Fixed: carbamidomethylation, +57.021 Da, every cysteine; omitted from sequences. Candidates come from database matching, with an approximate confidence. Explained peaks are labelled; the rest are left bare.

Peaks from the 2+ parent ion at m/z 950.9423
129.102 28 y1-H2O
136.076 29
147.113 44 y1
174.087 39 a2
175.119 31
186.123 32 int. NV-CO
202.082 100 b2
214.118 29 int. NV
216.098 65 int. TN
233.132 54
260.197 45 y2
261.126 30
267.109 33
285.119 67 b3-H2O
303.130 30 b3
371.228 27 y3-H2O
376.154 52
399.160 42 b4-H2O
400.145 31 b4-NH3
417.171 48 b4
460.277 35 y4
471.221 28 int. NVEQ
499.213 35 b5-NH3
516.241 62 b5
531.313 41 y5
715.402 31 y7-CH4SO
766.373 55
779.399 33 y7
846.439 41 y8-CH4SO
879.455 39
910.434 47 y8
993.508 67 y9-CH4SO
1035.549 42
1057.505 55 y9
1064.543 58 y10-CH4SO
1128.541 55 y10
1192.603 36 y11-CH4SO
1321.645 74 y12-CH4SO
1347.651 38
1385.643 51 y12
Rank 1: NSTNVEQAFMTM[+15.9949]AAEIK, 95%
Mods: oxidation on M12
Chemical formula: C79H129N21O29S2
Precursor error: -0.3 ppm
Cleavages seen: 12 of 16
Measured neutral mass: 1899.870 Da
Stretches of unproven order: N1-S2, E6-Q7, T11-M12, A14-E15

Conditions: The study covers Spodoptera frugiperda and Trichoplusia ni. The sample: strain: Sf21; material: cells; extract: tryptic peptides, high pH reversed-phase prefractionated; method: MaxQuant Andromeda peak list, HCD FTMS. Enzyme used for proteolysis: trypsin. Processing: isotope clusters collapsed and converted to charge 1; other peaks left as measured.